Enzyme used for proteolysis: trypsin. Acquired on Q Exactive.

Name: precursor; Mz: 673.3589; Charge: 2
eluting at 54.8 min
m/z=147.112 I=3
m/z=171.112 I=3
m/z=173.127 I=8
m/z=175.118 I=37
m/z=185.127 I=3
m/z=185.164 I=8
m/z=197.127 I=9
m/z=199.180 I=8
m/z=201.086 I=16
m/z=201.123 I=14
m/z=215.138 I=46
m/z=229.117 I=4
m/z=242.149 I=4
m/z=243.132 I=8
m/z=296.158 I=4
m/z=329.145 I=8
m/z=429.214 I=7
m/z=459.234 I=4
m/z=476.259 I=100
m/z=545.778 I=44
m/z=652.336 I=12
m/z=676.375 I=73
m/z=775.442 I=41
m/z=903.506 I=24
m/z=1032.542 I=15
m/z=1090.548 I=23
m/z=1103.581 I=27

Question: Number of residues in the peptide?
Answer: It contains 12 residues.

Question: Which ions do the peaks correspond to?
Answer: 175.12 (y1); 476.26 (y4); 676.38 (y6); 775.44 (y7); 903.51 (y8); 1032.54 (y9); 1103.58 (y10); 243.13 (b2); 459.23 (y4-17); 296.16 (b3-18); 215.14 (a2); 173.13 (internal SI-28); 185.13 (internal IA); 201.09 (internal AE); 201.12 (internal SI); 329.15 (internal AEQ)

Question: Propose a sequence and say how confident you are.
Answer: EIAEQVSIPGFR
Est. probability: 99%

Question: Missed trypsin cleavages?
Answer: No missed cleavages.

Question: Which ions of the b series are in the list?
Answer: b2.

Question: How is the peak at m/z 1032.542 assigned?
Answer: mz=1032.542; ion=y9; description=the last 9 residues (EQVSIPGFR), charge 1+